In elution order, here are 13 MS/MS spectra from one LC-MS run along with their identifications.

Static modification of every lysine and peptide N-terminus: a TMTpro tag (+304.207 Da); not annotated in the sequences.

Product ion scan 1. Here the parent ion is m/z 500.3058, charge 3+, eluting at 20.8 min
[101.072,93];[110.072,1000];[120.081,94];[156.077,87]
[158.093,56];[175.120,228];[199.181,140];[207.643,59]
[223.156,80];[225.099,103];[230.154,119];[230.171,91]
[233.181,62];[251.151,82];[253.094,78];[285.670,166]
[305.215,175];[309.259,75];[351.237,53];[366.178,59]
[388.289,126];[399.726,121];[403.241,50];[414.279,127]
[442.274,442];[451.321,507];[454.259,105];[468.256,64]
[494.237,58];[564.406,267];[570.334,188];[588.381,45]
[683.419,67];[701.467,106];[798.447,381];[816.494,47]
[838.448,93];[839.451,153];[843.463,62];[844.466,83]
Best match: HQLDHLK
Confidence in the match: near certain
Lower-ranked matches: n/a
Precursor mass error: +2.9 ppm | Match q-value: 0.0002 | Organism: Mus musculus
Labelled peaks:
m/z 110.072: Imm-H
m/z 451.321: y1
m/z 442.274: b1
m/z 798.447: b4
m/z 564.406: y2
m/z 570.334: b2
m/z 305.215: intact tag
m/z 285.670: b2^2+
m/z 414.279: a1
m/z 399.726: b4^2+
m/z 701.467: y3
m/z 225.099: internal DH-CO
m/z 101.072: Imm-Q
m/z 251.151: internal HL
m/z 223.156: internal HL-CO
m/z 253.094: internal DH
m/z 683.419: b3
m/z 468.256: b5^2+
m/z 366.178: internal LDH
m/z 494.237: internal QLDH
m/z 351.237: y3^2+
m/z 816.494: y4

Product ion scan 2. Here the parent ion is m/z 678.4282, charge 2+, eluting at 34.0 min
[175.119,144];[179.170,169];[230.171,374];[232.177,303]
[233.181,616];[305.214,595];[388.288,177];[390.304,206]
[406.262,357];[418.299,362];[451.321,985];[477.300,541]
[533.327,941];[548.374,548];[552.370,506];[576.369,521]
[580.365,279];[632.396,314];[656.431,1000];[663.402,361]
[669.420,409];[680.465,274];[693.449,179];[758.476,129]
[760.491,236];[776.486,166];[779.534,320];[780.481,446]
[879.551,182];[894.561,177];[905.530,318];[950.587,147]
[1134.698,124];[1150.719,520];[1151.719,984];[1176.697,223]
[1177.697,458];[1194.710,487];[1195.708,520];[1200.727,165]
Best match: TAVSLEK
Confidence in the match: near certain
Lower-ranked matches: n/a
Precursor mass error: +7.5 ppm | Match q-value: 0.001 | Organism: Mus musculus
Labelled peaks:
m/z 451.321: y1
m/z 305.214: intact tag
m/z 548.374: a3
m/z 477.300: b2
m/z 576.369: b3
m/z 780.481: y4
m/z 669.420: prec-H2O^2+
m/z 663.402: b4
m/z 406.262: b1
m/z 905.530: b6
m/z 580.365: y2
m/z 879.551: y5
m/z 693.449: y3
m/z 776.486: b5
m/z 950.587: y6
m/z 758.476: b5-H2O

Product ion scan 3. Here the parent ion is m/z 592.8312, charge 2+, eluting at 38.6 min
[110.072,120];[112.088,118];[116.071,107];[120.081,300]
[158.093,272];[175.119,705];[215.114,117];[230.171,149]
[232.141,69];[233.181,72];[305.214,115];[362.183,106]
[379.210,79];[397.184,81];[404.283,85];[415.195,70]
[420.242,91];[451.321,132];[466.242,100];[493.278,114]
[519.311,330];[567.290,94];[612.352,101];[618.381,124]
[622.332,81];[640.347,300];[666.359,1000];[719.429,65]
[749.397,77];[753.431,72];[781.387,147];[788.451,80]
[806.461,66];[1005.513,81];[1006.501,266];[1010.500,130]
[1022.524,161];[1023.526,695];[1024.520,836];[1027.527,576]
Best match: VDVTSFGR
Confidence in the match: very likely
Lower-ranked matches: n/a
Precursor mass error: -3.7 ppm | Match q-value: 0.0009 | Organism: Mus musculus
Labelled peaks:
m/z 666.359: y6
m/z 175.119: y1
m/z 519.311: b2
m/z 120.081: Imm-F
m/z 158.093: y1-NH3
m/z 781.387: y7
m/z 618.381: b3
m/z 112.088: Imm-R-NH3
m/z 215.114: y2-NH3
m/z 305.214: intact tag
m/z 362.183: y3-NH3
m/z 466.242: y4
m/z 567.290: y5
m/z 404.283: b1
m/z 788.451: b5-H2O
m/z 379.210: y3
m/z 232.141: y2
m/z 806.461: b5
m/z 719.429: b4

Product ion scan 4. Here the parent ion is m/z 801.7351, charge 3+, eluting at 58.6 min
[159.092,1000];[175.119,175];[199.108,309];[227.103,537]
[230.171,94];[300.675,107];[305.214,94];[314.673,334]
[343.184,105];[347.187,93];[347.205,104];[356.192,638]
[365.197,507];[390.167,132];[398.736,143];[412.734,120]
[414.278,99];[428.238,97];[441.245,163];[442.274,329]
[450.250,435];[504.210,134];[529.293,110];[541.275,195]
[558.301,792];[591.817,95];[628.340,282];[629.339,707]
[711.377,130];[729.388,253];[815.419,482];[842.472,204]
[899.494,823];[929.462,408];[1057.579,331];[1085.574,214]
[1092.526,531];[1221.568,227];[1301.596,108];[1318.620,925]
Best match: HGETLGWPEYNWAPNTAR
Confidence in the match: near certain
Lower-ranked matches: n/a
Precursor mass error: +4.4 ppm | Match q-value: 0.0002 | Organism: Mus musculus
Labelled peaks:
m/z 159.092: Imm-W
m/z 1318.620: y11
m/z 899.494: b6
m/z 558.301: y5
m/z 629.339: y6
m/z 356.192: b4-H2O^2+
m/z 227.103: internal PE
m/z 1092.526: y9
m/z 365.197: b4^2+
m/z 815.419: y7
m/z 450.250: b6^2+
m/z 929.462: y8
m/z 314.673: b3^2+
m/z 1057.579: a7
m/z 442.274: b1
m/z 199.108: internal PE-CO
m/z 628.340: b3
m/z 729.388: b4
m/z 1221.568: y10
m/z 1085.574: b7
m/z 842.472: b5
m/z 541.275: y5-NH3
m/z 175.119: y1
m/z 441.245: b6-H2O^2+
m/z 504.210: internal PEYN
m/z 390.167: internal PEY
m/z 711.377: b4-H2O
m/z 412.734: b5-H2O^2+
m/z 1301.596: y11-NH3
m/z 347.205: y3
m/z 414.278: a1
m/z 591.817: b8^2+
m/z 305.214: intact tag

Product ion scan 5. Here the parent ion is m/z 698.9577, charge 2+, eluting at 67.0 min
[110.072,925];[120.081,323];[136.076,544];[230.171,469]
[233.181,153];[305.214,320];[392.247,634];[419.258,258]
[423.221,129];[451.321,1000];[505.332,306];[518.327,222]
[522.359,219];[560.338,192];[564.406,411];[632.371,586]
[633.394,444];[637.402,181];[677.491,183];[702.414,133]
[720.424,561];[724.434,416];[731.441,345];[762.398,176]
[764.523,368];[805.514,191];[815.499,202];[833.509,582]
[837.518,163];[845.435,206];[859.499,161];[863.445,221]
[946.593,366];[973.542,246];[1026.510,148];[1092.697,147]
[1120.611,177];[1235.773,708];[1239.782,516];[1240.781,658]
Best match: SLQSLLK
Confidence in the match: near certain
Lower-ranked matches: n/a
Precursor mass error: +4.4 ppm | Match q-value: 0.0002 | Organism: Mus musculus
Labelled peaks:
m/z 451.321: y1
m/z 392.247: b1
m/z 833.509: b5
m/z 720.424: b4
m/z 633.394: b3
m/z 564.406: y2
m/z 764.523: y4
m/z 946.593: b6
m/z 305.214: intact tag
m/z 505.332: b2
m/z 815.499: b5-H2O
m/z 805.514: a5
m/z 677.491: y3
m/z 702.414: b4-H2O

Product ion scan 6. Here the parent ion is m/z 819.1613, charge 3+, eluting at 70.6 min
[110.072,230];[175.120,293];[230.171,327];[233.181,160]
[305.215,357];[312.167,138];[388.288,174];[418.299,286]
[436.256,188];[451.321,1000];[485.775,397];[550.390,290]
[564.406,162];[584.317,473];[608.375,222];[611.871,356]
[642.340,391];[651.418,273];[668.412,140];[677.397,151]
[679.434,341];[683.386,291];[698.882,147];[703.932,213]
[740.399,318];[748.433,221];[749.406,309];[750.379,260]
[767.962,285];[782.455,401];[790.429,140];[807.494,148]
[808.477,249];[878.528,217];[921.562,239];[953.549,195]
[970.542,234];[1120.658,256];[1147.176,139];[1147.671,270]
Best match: LNEEKIAQLEEVK
Confidence in the match: near certain
Lower-ranked matches: n/a
Precursor mass error: +4.3 ppm | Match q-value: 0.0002 | Organism: Mus musculus
Labelled peaks:
m/z 451.321: y1
m/z 305.215: intact tag
m/z 611.871: b5^2+
m/z 679.434: y3
m/z 550.390: y2
m/z 418.299: b1
m/z 767.962: b8^2+
m/z 1120.658: y7
m/z 808.477: y4
m/z 921.562: y5
m/z 608.375: y8-H2O^2+
m/z 703.932: b7^2+
m/z 953.549: b11^2+
m/z 790.429: b4
m/z 668.412: b6^2+

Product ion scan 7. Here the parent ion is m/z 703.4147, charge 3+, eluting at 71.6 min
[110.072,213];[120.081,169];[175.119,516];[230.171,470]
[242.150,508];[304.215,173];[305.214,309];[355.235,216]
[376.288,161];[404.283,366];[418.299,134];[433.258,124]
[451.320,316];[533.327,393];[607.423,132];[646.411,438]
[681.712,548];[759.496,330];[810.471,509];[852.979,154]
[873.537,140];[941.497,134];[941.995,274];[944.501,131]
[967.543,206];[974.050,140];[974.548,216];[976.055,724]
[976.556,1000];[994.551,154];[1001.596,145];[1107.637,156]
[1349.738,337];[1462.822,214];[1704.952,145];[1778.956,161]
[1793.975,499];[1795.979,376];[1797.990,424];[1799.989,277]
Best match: VELLNQLEEEKR
Confidence in the match: near certain
Lower-ranked matches: n/a
Precursor mass error: +4.2 ppm | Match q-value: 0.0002 | Organism: Mus musculus
Labelled peaks:
m/z 175.119: y1
m/z 242.150: internal QL
m/z 646.411: b3
m/z 533.327: b2
m/z 404.283: b1
m/z 1349.738: y8
m/z 759.496: b4
m/z 305.214: intact tag
m/z 1462.822: y9
m/z 304.215: y2^2+
m/z 376.288: a1
m/z 1107.637: y6
m/z 852.979: y11^2+
m/z 994.551: y5
m/z 1001.596: b6
m/z 1704.952: y11
m/z 873.537: b5
m/z 607.423: y2
m/z 433.258: y4^2+

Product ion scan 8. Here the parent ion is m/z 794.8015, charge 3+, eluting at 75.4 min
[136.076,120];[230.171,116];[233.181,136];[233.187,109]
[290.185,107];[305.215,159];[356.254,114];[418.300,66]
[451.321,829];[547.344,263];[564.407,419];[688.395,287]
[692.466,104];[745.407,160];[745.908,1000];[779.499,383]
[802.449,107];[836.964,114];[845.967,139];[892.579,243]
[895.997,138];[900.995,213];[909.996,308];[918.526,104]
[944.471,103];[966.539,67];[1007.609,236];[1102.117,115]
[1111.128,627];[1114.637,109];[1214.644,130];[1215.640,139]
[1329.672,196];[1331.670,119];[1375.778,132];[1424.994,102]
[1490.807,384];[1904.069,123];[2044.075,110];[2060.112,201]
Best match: LEIRETTLDDISQIK
Confidence in the match: near certain
Lower-ranked matches: n/a
Precursor mass error: +6.9 ppm | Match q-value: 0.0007 | Organism: Mus musculus
Labelled peaks:
m/z 745.908: b10^2+
m/z 451.321: y1
m/z 564.407: y2
m/z 1490.807: b10
m/z 779.499: y4
m/z 909.996: b13^2+
m/z 688.395: b9^2+
m/z 547.344: b2
m/z 892.579: y5
m/z 1007.609: y6
m/z 900.995: b13-H2O^2+
m/z 305.215: intact tag
m/z 845.967: b12^2+
m/z 1375.778: b9
m/z 836.964: b12-H2O^2+
m/z 802.449: b11^2+
m/z 918.526: y13^2+
m/z 692.466: y3
m/z 966.539: b14^2+
m/z 418.300: b1

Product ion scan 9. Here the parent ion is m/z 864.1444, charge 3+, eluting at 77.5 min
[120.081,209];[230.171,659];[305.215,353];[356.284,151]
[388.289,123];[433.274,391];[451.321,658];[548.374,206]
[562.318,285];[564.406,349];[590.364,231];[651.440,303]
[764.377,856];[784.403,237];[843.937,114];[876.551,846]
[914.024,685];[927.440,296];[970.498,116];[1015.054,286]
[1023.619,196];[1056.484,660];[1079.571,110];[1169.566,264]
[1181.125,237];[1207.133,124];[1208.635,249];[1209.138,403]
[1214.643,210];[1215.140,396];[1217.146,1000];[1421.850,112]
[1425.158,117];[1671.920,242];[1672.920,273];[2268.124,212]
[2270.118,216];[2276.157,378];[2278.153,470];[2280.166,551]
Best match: QESDYEILERFPGASLK
Confidence in the match: near certain
Lower-ranked matches: n/a
Precursor mass error: +6.9 ppm | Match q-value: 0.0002 | Organism: Mus musculus
Labelled peaks:
m/z 764.377: b4
m/z 876.551: y6
m/z 914.024: y13^2+
m/z 1056.484: b6
m/z 451.321: y1
m/z 433.274: b1
m/z 305.215: intact tag
m/z 564.406: y2
m/z 651.440: y3
m/z 927.440: b5
m/z 1015.054: y15^2+
m/z 562.318: b2
m/z 1169.566: b7
m/z 784.403: b10^2+
m/z 590.364: y8^2+
m/z 120.081: Imm-F
m/z 1023.619: y7
m/z 970.498: b14^2+
m/z 1421.850: y10
m/z 1079.571: y16^2+

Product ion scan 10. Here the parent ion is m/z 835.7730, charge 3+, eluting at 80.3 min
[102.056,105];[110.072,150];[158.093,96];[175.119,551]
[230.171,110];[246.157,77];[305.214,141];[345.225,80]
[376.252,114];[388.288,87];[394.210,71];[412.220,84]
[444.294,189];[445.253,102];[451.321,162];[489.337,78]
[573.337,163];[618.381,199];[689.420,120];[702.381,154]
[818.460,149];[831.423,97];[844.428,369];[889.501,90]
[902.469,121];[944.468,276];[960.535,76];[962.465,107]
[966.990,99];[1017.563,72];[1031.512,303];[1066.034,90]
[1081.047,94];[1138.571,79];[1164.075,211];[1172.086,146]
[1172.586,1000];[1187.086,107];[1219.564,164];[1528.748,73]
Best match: ALEAEAAGLREQMEEEVVAR
Confidence in the match: near certain
Lower-ranked matches: n/a
Precursor mass error: +4.2 ppm | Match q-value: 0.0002 | Organism: Mus musculus
Labelled peaks:
m/z 175.119: y1
m/z 844.428: y15^2+
m/z 1031.512: b16^2+
m/z 944.468: y17^2+
m/z 618.381: b3
m/z 444.294: y4
m/z 1219.564: y10
m/z 573.337: y5
m/z 702.381: y6
m/z 818.460: b5
m/z 305.214: intact tag
m/z 902.469: b14^2+
m/z 689.420: b4
m/z 376.252: b1
m/z 962.465: y8
m/z 102.056: Imm-E
m/z 966.990: b15^2+
m/z 831.423: y7
m/z 158.093: y1-NH3
m/z 1081.047: b17^2+
m/z 889.501: b6
m/z 345.225: y3
m/z 489.337: b2
m/z 246.157: y2
m/z 960.535: b7
m/z 1528.748: y13-NH3
m/z 1017.563: b8

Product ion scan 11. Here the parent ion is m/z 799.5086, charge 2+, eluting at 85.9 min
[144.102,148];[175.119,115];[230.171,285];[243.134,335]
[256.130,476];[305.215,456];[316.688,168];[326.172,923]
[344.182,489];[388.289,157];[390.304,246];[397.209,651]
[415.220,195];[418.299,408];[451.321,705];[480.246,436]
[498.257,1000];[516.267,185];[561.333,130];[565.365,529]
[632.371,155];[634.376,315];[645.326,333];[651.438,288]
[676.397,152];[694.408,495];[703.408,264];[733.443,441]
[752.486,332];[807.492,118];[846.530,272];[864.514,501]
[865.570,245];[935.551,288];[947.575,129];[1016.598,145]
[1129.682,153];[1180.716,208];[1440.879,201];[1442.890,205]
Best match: ISEVLTSLK
Confidence in the match: near certain
Lower-ranked matches: n/a
Precursor mass error: +4.9 ppm | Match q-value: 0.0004 | Organism: Mus musculus
Labelled peaks:
m/z 451.321: y1
m/z 305.215: intact tag
m/z 733.443: b4
m/z 418.299: b1
m/z 752.486: y4
m/z 634.376: b3
m/z 651.438: y3
m/z 846.530: b5
m/z 390.304: a1
m/z 865.570: y5
m/z 1180.716: y8
m/z 1129.682: b8-H2O
m/z 1016.598: b7-H2O
m/z 947.575: b6

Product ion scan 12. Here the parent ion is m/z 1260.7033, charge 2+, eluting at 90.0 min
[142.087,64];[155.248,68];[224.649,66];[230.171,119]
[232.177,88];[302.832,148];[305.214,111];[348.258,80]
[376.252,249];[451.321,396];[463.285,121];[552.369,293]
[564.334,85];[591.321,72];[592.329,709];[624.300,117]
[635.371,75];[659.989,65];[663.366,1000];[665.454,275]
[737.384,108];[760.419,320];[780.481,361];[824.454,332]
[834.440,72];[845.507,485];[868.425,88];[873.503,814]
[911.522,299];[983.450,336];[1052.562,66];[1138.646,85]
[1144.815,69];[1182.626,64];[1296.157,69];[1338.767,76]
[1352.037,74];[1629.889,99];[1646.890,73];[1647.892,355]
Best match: ASEAPLPPDSLNIMDITK
Confidence in the match: near certain
Lower-ranked matches: n/a
Precursor mass error: +4.7 ppm | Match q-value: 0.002 | Organism: Mus musculus
Labelled peaks:
m/z 663.366: b4
m/z 873.503: b6
m/z 592.329: b3
m/z 845.507: a6
m/z 451.321: y1
m/z 780.481: y4
m/z 1647.892: y12
m/z 824.454: y12^2+
m/z 760.419: b5
m/z 911.522: y5
m/z 552.369: y2
m/z 665.454: y3
m/z 376.252: b1
m/z 463.285: b2
m/z 624.300: internal PPDSLN
m/z 305.214: intact tag
m/z 1629.889: y12-H2O
m/z 1138.646: y7
m/z 564.334: a3
m/z 348.258: a1
m/z 1338.767: y9
m/z 635.371: a4
m/z 1182.626: b9

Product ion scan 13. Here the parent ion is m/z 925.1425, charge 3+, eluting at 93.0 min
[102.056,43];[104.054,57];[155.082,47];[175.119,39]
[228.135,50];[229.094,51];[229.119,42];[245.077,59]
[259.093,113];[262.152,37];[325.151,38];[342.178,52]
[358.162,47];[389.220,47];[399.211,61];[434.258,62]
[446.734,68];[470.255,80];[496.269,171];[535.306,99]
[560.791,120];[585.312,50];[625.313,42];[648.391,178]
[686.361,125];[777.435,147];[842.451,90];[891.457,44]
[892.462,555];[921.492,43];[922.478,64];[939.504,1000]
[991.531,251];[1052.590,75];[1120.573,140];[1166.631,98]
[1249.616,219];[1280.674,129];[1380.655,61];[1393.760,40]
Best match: ETIEDVEEMLNNLPGVTSVHSR
Confidence in the match: near certain
Lower-ranked matches: n/a
Precursor mass error: +4.8 ppm | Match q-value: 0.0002 | Organism: Mus musculus
Labelled peaks:
m/z 939.504: y9
m/z 892.462: b5
m/z 991.531: b6
m/z 1249.616: b8
m/z 648.391: b3
m/z 777.435: b4
m/z 1120.573: b7
m/z 1280.674: y12
m/z 686.361: y6
m/z 259.093: internal EE
m/z 535.306: b2
m/z 1166.631: y11
m/z 842.451: y8
m/z 470.255: y9^2+
m/z 1052.590: y10
m/z 922.478: y9-NH3
m/z 434.258: b1
m/z 1380.655: b9
m/z 399.211: y3
m/z 245.077: internal ED
m/z 104.054: Imm-M
m/z 342.178: internal LNN
m/z 229.094: internal NN
m/z 585.312: y5
m/z 228.135: internal LN
m/z 358.162: internal IED
m/z 155.082: internal PG
m/z 921.492: y9-H2O
m/z 102.056: Imm-E
m/z 229.119: internal VE
m/z 1393.760: y13
m/z 175.119: y1
m/z 262.152: y2

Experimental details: The biological material was derived from Mus musculus. The sample: material: heart tissue; fraction: 40. Digestion: trypsin. Instrument: Q Exactive HF (fragmentation by HCD).